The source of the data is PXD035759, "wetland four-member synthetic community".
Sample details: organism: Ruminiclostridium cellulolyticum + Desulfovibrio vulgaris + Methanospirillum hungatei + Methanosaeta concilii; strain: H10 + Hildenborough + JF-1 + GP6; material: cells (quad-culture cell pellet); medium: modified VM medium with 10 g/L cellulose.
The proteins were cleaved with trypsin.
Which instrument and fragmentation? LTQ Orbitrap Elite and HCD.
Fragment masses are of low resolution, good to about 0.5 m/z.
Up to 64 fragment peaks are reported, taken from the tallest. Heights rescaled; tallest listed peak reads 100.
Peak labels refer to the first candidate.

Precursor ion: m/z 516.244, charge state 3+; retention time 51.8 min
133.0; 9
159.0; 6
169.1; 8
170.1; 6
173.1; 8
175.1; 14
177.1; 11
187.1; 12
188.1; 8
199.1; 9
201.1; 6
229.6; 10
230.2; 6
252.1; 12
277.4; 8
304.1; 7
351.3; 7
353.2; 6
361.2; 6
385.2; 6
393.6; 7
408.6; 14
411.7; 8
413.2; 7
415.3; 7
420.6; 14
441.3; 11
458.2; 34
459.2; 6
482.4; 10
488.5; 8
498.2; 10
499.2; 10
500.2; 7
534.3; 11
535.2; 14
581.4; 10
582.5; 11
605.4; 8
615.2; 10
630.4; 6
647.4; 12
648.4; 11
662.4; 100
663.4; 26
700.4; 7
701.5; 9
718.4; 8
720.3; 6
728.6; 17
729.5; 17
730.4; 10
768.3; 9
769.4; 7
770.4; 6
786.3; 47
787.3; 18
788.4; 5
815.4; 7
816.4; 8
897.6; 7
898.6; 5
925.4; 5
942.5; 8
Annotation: imm W at 159.0 | y1+ at 175.1 | b3++ at 177.1 | y3++ at 229.6 | b2+ at 252.1 | b3+ at 353.2 | y2+ at 361.2 | b7++ at 393.6 | y3-NH3+ at 441.3 | y3+ at 458.2 | y3+ 13C at 459.2 | y4+ at 605.4 | b5+ at 615.2 | y5+ at 662.4 | y5+ 13C at 663.4 | b7-H2O+ at 768.3 | b7+ at 786.3 | b7+ 13C at 787.3 | b9+ at 942.5
Best candidate: NHTFDNGVGFPWR (prob. 0.99)
Modifications: none | Formula: C71H95N21O19 | Matched intensity: 47% | Backbone bonds with an ion: 9 of 12 | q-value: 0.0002 | Source protein: Endoglucanase (Ccel_2392, B8I5I9) | Measured neutral mass: 1545.710 Da